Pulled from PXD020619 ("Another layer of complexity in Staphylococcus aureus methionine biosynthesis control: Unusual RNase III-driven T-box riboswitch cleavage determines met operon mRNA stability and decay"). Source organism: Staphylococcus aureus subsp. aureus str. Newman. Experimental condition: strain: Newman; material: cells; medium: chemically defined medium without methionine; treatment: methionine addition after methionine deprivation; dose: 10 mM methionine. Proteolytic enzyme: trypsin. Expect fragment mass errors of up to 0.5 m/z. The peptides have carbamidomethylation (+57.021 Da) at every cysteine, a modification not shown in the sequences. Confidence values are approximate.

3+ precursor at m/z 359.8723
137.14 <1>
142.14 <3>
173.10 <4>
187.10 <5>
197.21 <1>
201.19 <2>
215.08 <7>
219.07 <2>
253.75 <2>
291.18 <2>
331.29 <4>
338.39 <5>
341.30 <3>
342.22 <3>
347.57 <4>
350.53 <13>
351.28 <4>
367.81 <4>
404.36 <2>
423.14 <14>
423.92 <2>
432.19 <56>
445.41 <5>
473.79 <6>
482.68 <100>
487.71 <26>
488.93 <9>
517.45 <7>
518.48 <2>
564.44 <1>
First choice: ITEIDK(+8)QGR(+10) (confidence 0.95)
Mods: a heavy SILAC label on K6 and a heavy SILAC label on R9; Share of listed intensity explained: 63%; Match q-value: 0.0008; From protein: Polyribonucleotide nucleotidyltransferase (pnp, A6QGH3); Organism: Staphylococcus aureus; Observed mass: 1076.595 Da; Residues whose order the peaks leave open: I4-R9
Annotation: 187.10 [a2] | 215.08 [b2] | 367.81 [y6++] | 423.14 [y7-H2O++] | 432.19 [y7++] | 482.68 [y8++]